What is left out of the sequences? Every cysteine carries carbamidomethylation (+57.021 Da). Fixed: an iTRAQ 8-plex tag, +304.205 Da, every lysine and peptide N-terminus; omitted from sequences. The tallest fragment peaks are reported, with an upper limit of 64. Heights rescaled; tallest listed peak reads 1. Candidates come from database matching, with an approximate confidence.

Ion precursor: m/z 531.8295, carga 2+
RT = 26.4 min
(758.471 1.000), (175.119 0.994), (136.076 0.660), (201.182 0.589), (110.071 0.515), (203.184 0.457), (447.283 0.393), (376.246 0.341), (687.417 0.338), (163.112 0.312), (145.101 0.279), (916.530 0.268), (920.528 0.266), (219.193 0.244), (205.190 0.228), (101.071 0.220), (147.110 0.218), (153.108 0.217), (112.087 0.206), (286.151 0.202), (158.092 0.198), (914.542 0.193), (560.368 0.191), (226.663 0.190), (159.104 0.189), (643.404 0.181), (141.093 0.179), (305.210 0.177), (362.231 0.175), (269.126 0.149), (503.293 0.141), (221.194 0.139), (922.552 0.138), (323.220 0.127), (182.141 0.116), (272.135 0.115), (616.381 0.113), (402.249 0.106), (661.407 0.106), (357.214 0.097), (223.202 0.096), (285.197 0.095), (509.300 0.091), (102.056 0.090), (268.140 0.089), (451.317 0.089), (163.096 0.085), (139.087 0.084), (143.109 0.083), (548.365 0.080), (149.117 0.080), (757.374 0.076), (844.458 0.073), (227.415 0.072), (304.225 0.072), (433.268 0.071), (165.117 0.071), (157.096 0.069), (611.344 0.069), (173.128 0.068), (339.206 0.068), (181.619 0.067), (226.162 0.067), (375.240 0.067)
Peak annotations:
  101.071 imm Q
  112.087 imm R-NH3
  158.092 y1-NH3
  175.119 y1
  286.151 y2-NH3
  305.210 tag ion
  376.246 b1
  402.249 y3
  447.283 b2
  503.293 y4
  560.368 b3
  616.381 y5
  643.404 b4-H2O
  661.407 b4
  687.417 y6
Putative peptide: AAITVQR [fairly confident]
PTMs: only the fixed ones
Elemental formula: C39[13C]7H83N14[15N]O13
Precursor error: -5.2 ppm
Residues whose order the peaks leave open: V5-Q6

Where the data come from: Material from Capra hircus was analysed. Sample details: strain: Anhui white goat; material: ovary; itraq mix: prepubertal and pubertal ovaries. Digestion was done with trypsin. Mass spectrometer used: Q Exactive HF.